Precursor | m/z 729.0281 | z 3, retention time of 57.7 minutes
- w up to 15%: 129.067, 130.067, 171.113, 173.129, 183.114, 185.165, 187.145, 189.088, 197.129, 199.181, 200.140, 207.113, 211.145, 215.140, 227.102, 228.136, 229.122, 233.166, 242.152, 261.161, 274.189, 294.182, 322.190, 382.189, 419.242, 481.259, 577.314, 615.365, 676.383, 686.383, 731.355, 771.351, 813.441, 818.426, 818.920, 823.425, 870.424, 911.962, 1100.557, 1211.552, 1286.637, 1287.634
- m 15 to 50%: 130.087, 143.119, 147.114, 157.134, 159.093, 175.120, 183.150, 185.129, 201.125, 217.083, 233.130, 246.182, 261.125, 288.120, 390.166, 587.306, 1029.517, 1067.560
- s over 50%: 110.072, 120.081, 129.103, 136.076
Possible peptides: {"SEALQLQEWASEHVSAPFR": 0.99}
Mods: none
Molecular formula: C97H145N27O31
Theoretical neutral mass: 2184.0600 Da
Mass error: +1.1 ppm
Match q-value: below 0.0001
Peak identities:
imm. H 110.07
imm. F 120.08
imm. W 159.09
y1 175.12
a2 189.09
b2 217.08
b3 288.12
y2 322.19
y3 419.24
y5 577.31
y6 676.38
y7 813.44
y9 1029.52
y10 1100.56
y11 1286.64
y11+i 1287.63

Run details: The digest was prepared with trypsin. Spectra were acquired by HCD fragmentation.